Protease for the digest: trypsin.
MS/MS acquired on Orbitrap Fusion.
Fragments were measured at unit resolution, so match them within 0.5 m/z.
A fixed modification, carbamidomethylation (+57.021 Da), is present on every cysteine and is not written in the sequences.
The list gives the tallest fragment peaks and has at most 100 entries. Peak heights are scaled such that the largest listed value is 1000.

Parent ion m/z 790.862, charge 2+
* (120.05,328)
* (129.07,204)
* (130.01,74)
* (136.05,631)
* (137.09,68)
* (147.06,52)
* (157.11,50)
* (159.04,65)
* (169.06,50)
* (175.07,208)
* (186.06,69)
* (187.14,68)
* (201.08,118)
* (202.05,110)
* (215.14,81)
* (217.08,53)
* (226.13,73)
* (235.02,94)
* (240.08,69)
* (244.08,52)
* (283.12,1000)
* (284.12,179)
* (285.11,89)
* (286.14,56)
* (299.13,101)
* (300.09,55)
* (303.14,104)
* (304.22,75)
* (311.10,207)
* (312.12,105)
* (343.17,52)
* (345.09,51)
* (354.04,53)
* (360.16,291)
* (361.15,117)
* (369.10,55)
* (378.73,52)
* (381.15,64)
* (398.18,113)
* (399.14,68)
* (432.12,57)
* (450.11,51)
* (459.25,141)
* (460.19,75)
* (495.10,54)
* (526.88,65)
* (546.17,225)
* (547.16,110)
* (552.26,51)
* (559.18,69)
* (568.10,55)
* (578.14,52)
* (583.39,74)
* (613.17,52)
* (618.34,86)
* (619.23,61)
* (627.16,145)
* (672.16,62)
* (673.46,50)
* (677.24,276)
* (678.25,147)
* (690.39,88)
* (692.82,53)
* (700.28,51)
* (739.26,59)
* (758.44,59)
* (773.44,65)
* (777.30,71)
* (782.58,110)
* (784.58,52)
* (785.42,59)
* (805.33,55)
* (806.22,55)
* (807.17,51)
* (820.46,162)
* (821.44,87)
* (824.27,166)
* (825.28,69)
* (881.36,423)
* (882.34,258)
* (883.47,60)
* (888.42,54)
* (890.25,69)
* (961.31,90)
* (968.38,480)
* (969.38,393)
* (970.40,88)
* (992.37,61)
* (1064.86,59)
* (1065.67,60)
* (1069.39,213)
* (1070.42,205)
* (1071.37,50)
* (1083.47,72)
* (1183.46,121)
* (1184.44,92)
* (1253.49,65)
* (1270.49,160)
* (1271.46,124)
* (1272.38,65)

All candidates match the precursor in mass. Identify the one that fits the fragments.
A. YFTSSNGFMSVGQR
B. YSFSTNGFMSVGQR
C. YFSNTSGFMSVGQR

It is C, YFSNTSGFMSVGQR.

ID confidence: confident, 99%
Peaks accounted for: 283.12 a2, 968.38 y9, 881.36 y8, 120.05 immonium F, 360.16 y3, 677.24 y6, 882.34 y8 iso1, 546.17 y5, 1069.39 y10, 175.07 y1, 311.10 b2, 824.27 y7, 1270.49 y12, 678.25 y6 iso1, 459.25 y4, 1271.46 y12 iso1, 1183.46 y11, 398.18 b3, 547.16 y5 iso1, 303.14 y2, 1184.44 y11 iso1, 825.28 y7 iso1, 1253.49 y12-NH3, 672.16 a6, 739.26 b7-H2O, 806.22 y7-H2O, 495.10 b4-NH3, 343.17 y3-NH3, 613.17 b5, 700.28 b6, 157.11 y1-H2O